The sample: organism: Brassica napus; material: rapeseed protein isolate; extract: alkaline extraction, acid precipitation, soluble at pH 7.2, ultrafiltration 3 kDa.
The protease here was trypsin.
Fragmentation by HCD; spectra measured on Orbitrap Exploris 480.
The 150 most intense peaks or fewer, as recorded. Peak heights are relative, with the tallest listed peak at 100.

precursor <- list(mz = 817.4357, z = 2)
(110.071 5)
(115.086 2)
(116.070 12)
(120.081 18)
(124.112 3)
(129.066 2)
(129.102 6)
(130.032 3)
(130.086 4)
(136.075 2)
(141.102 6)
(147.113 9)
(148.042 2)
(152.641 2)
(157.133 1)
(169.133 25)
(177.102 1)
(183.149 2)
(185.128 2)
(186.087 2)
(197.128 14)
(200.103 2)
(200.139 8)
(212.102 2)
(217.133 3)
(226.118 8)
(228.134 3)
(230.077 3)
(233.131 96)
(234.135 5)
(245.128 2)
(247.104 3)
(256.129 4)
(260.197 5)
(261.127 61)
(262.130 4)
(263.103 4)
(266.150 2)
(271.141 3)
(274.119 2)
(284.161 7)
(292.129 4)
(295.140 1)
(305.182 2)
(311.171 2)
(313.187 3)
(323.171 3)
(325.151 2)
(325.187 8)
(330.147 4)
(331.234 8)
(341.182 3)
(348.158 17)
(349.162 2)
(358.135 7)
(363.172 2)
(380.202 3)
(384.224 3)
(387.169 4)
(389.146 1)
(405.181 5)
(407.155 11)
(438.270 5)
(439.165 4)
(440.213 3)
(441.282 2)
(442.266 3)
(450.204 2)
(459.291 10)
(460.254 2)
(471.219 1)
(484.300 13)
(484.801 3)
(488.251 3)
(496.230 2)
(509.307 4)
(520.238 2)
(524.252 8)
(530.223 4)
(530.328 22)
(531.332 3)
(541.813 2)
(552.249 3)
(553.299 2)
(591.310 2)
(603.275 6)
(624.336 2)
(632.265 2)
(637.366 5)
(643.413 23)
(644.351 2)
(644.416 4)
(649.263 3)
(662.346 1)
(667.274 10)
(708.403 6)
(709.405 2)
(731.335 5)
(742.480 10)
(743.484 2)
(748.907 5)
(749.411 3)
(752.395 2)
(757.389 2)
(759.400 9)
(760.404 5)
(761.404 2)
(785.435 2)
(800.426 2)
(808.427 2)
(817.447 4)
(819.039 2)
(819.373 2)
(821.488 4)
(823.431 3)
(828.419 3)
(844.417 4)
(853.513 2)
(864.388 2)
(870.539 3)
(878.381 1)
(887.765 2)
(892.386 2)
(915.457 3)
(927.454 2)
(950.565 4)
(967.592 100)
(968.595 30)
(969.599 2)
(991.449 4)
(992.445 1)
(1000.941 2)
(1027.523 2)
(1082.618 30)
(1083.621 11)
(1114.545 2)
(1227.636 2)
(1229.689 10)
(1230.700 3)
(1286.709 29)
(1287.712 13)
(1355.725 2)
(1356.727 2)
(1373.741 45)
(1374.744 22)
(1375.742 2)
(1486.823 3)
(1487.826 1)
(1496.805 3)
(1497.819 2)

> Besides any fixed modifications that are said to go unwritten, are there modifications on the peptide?
Yes. Mods: oxidation on M1.

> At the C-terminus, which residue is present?
Lysine [K].

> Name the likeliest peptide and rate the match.
M(+15.99)LSGFDPQVLAQALK (confidence 99%)

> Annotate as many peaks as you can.
120.081 is imm. F, 129.102 is y1-H2O, 130.086 is y1-NH3, 147.113 is y1, 157.133 is internal LA-CO, 185.128 is internal LA, 197.128 is b2-CH4SO, 200.103 is internal AQ, 200.139 is internal QV-CO, 226.118 is internal PQ, 228.134 is internal QV, 233.131 is a2, 234.135 is a2+i, 260.197 is y2, 261.127 is b2, 262.130 is b2+i, 263.103 is internal FD, 271.141 is internal AQA, 274.119 is internal SGF-H2O, 284.161 is b3-CH4SO, 292.129 is internal SGF, 313.187 is internal LAQ, 325.187 is internal PQV, 330.147 is b3-H2O, 331.234 is y3, 341.182 is b4-CH4SO, 348.158 is b3, 349.162 is b3+i, 384.224 is internal LAQA, 387.169 is b4-H2O, 405.181 is b4, 407.155 is internal SGFD, 438.270 is internal PQVL, 440.213 is internal DPQV, 441.282 is y4-H2O, 442.266 is y4-NH3, 459.291 is y4, 484.300 is y9^2, 484.801 is y9^2+i, 488.251 is b5-CH4SO, 509.307 is internal PQVLA, 524.252 is a5, 530.328 is y5, 531.332 is y5+i, 541.813 is y10^2, 552.249 is b5, 603.275 is b6-CH4SO, 637.366 is internal PQVLAQ, 643.413 is y6, 644.416 is y6+i, 649.263 is b6-H2O, 667.274 is b6, 742.480 is y7, 743.484 is y7+i, 785.435 is p-CH4SO^2, 808.427 is p-H2O^2, 853.513 is y8-NH3, 864.388 is a8, 870.539 is y8, 892.386 is b8, 927.454 is b9-CH4SO, 950.565 is y9-NH3, 967.592 is y9, 968.595 is y9+i, 969.599 is y9+2i, 991.449 is b9, 992.445 is b9+i, 1082.618 is y10, 1083.621 is y10+i, 1229.689 is y11, 1230.700 is y11+i, 1286.709 is y12, 1287.712 is y12+i, 1355.725 is y13-H2O, 1356.727 is y13-H2O+i, 1373.741 is y13, 1374.744 is y13+i, 1375.742 is y13+2i, 1486.823 is y14, 1487.826 is y14+i

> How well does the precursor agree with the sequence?
Referenced to the computed m/z of 817.4345, the error is +1.4 ppm.